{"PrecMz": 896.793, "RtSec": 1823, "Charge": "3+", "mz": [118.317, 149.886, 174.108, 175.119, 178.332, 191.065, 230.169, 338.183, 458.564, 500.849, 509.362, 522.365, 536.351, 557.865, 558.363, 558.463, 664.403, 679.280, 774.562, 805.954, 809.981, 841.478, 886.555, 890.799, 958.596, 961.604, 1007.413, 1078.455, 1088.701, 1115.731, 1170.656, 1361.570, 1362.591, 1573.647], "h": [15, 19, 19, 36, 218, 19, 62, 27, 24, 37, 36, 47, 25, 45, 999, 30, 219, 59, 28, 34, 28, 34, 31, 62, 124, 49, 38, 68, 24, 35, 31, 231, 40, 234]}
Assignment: TK[TMT6plex]IK[TMT6plex]ADPDGPEAQAEAC[Carbamidomethyl]SGER
Reliability: 90%
Theoretical neutral mass: 2687.3590 Da
Bonds covered: 7 of 20
Protein match: H/ACA ribonucleoprotein complex subunit 2 (NHP2, Q9NX24)
Location: 2-22
Organism: Homo sapiens
Interpreted peaks: 558.363 (b6++), 1573.647 (y15), 1361.570 (y13), 664.403 (b8++), 1078.455 (y10), 230.169 (tag ion), 890.799 (p-H2O+++), 679.280 (y6), 1007.413 (y9), 500.849 (b5++), 175.119 (y1), 1115.731 (b6), 841.478 (b12++), 805.954 (b11++)

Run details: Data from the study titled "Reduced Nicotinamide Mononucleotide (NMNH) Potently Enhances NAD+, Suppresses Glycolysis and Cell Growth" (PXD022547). Sample species: Homo sapiens. Sample conditions: material: cultured cells. Digestion protease: trypsin. Measured on Orbitrap Fusion Lumos (HCD).